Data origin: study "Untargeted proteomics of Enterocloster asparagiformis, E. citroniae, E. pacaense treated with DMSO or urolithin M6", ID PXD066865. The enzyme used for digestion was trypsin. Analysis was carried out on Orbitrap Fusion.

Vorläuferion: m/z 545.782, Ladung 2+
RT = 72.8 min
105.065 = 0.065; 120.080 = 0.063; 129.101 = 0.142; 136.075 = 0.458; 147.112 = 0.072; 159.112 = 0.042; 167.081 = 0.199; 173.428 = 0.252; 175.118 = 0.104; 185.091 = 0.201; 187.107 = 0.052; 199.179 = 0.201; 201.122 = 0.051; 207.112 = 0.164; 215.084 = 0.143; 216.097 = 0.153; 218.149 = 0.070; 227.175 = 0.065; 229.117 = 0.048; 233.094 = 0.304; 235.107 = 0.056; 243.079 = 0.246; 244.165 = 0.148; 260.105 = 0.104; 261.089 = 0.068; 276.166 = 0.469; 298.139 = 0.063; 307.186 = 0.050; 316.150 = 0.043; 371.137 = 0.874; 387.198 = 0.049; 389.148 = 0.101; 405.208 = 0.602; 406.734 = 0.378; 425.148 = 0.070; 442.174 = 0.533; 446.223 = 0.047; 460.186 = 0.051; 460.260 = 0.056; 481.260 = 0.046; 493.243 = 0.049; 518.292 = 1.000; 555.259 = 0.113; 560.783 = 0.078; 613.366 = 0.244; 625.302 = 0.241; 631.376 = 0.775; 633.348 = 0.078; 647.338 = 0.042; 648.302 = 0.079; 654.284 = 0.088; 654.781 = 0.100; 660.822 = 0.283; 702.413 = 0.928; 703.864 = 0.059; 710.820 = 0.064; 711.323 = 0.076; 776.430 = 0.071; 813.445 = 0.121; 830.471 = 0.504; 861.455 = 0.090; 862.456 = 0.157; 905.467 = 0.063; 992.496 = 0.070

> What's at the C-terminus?
R (arginine).

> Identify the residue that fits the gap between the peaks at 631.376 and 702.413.
A residue mass of 71.037, that of alanine (A), matches the observed gap of 71.037.

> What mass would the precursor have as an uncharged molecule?
The neutral mass is 1089.549 Da, from (m/z − 1.00728) × 2.

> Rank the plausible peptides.
  EMQALIETR, probability 99%

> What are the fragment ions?
175.118 → y1
199.179 → int LI-CO
227.175 → int LI
233.094 → a2
243.079 → b2-H2O
260.105 → int MQ
261.089 → b2
276.166 → y2
307.186 → y5-H2O 2+
371.137 → b3-H2O
387.198 → y3-H2O
389.148 → b3
405.208 → y3
406.734 → y7-H2O 2+
442.174 → b4-H2O
460.186 → b4
481.260 → y8 2+
518.292 → y4
555.259 → b5-H2O
613.366 → y5-H2O
631.376 → y5
702.413 → y6
813.445 → y7-NH3
830.471 → y7

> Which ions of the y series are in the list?
y1, y2, y3, y4, y5, y6, y7 and y8.

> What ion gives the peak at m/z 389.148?
The peak at m/z 389.148 comes from b3, that is, the first 3 residues (EMQ), charge 1+.